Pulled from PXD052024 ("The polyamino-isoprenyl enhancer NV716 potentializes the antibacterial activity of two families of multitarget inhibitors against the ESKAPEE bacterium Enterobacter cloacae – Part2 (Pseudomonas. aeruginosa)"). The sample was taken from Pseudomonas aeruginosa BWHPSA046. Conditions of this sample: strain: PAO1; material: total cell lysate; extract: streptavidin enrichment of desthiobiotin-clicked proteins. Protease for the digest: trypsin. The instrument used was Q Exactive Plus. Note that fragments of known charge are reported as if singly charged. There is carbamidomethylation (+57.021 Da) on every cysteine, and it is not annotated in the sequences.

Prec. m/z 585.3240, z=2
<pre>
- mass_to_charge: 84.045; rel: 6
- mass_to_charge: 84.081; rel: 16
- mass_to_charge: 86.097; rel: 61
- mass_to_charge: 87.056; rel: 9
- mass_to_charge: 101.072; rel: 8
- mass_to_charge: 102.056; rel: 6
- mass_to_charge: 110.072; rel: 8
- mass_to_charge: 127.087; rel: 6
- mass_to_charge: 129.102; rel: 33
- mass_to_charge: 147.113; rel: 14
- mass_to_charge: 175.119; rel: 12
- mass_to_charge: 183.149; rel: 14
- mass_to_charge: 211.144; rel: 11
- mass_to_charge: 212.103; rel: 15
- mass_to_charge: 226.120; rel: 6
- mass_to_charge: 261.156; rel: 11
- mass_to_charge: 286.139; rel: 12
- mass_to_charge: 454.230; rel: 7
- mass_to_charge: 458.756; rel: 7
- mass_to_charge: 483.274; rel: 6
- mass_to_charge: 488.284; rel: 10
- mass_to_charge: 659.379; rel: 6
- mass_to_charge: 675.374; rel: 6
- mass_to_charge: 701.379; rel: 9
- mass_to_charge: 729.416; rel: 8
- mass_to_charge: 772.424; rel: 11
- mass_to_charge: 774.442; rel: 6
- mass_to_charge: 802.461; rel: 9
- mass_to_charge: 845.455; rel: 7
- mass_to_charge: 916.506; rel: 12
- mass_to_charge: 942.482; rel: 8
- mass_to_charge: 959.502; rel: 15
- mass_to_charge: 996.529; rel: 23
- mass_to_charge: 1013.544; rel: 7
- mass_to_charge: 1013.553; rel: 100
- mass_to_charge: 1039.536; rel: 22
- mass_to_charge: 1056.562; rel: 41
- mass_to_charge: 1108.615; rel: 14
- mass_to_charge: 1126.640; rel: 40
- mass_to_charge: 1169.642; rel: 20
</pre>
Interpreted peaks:
- y1, 147.113
- y2, 261.156
- y4, 488.284
- y5, 659.379
- y6, 845.455
- y7, 959.502
- y8, 1056.562
- b2, 211.144
- y1-H2O, 129.102
- y7-NH3, 942.482
- y8-NH3, 1039.536
- a2, 183.149
- parent, 1169.642
- imm K-NH3, 84.081
- imm L/I, 86.097
- imm N, 87.056
Peptide: LPNWK[Carbamyl]NLNK - highly likely
Mods: carbamylation on K5
Elemental formula: C53H84N16O14
Calculated mass: 1168.6353 Da
Precursor mass error: -1.6 ppm
Explained intensity: 46%
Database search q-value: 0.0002
Protein: Putrescine-binding periplasmic protein SpuD (spuD, Q9I6J1)
Species: Pseudomonas aeruginosa
Residues whose order the peaks leave open: N6-L7